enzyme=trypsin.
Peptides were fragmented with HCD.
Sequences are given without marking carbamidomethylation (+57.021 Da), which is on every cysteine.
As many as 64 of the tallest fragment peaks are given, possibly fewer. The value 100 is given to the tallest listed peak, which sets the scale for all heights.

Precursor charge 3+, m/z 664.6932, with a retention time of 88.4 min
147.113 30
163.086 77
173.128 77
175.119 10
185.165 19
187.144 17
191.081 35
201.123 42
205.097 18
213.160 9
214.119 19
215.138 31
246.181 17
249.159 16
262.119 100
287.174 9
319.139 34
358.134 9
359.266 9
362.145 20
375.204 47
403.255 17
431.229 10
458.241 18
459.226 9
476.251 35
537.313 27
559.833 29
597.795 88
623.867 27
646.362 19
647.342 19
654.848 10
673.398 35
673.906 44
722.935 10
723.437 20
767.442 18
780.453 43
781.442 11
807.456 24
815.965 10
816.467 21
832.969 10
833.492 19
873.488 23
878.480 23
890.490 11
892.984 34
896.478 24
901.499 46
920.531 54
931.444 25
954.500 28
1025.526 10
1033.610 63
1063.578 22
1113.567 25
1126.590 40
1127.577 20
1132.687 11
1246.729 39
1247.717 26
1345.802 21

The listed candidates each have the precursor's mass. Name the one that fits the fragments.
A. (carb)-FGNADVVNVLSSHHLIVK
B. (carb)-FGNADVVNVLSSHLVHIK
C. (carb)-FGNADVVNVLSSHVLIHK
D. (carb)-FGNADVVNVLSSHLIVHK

A. b and y ions that find a matching peak: 17 for A, 15 for B, 15 for C and 15 for D.

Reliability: 99%
Assignments:
| m/z | ion |
|---|---|
| 163.086 | a1 |
| 1033.610 | y9 |
| 920.531 | y8 |
| 901.499 | y17++ |
| 673.906 | y12++ 13C |
| 780.453 | y14++ |
| 1246.729 | y11 |
| 673.398 | y12++ |
| 191.081 | b1 |
| 892.984 | y17-NH3++ |
| 147.113 | y1 |
| 623.867 | y11++ |
| 807.456 | y15-NH3++ |
| 816.467 | y7-NH3 |
| 1345.802 | y12 |
| 362.145 | b3 |
| 833.492 | y7 |
| 246.181 | y2 |
| 1132.687 | y10 |
| 815.965 | y15++ |
| 722.935 | y13++ |
| 359.266 | y3 |
| 358.134 | internal GNAD |